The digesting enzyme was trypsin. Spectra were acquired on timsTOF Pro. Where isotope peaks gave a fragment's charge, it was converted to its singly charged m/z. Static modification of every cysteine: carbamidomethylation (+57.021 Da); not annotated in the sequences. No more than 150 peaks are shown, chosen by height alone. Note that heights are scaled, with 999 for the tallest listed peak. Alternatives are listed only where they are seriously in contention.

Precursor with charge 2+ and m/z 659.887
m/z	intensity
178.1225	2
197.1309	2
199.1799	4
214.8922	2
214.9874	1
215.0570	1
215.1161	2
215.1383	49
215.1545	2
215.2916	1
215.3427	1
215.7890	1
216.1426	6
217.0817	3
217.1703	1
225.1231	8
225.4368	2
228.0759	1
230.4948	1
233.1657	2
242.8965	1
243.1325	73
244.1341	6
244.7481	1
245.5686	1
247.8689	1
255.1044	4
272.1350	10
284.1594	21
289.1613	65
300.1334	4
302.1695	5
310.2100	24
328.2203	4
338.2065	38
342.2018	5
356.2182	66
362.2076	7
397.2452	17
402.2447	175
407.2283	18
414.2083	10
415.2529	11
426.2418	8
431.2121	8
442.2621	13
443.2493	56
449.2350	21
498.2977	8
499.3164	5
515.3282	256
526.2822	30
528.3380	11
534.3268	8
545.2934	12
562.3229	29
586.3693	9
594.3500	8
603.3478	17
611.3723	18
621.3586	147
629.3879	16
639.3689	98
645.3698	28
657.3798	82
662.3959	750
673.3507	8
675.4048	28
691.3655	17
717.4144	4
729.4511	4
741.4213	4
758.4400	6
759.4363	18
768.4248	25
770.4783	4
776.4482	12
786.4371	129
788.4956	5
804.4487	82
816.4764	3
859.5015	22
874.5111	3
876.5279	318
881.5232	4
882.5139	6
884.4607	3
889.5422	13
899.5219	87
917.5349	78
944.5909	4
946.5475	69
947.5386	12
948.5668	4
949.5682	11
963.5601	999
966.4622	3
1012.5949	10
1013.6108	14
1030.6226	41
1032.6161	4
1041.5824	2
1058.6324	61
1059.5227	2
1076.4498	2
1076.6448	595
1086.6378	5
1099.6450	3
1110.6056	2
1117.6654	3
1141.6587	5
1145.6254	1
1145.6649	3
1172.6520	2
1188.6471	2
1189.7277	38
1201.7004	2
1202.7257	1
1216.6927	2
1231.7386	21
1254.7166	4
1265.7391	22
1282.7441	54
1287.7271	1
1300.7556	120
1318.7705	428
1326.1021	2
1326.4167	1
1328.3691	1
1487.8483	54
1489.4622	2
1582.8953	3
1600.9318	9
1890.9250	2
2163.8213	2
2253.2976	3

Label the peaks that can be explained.
y(2) = 289.1613, y(3) = 402.2447, y(4) = 515.3282, y(5) = 662.3959, y(6) = 876.5279, y(7) = 963.5601, y(8) = 1076.6448, y(9) = 1189.7277, b(2) = 243.1325, b(3) = 356.2182, b(4) = 443.2493, b(5) = 657.3798, b(6) = 804.4487, b(7) = 917.5349, b(8) = 1030.6226, y(2)-17 = 272.1350, y(4)-17 = 498.2977, y(5)-17 = 645.3698, y(6)-17 = 859.5015, y(8)-18 = 1058.6324, b(2)-18 = 225.1231, b(3)-18 = 338.2065, b(5)-18 = 639.3689, b(6)-18 = 786.4371, b(7)-18 = 899.5219, a(2) = 215.1383, a(3) = 328.2203, a(4) = 415.2529, a(5) = 629.3879, a(6) = 776.4482, a(7) = 889.5422, precursor = 1318.7705, internal SK(+86.04)-18 = 284.1594, internal SK(+86.04) = 302.1695, internal K(+86.04)F = 362.2076, internal SK(+86.04)F = 449.2350, internal LISK(+86.04) = 528.3380, internal ISK(+86.04)F = 562.3229, b(2) M+1 = 244.1341

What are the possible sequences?
ELISK(+86.04)FLLNR
Posterior probability: 0.90

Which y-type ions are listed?
y2, y3, y4, y5, y6, y7, y8 and y9.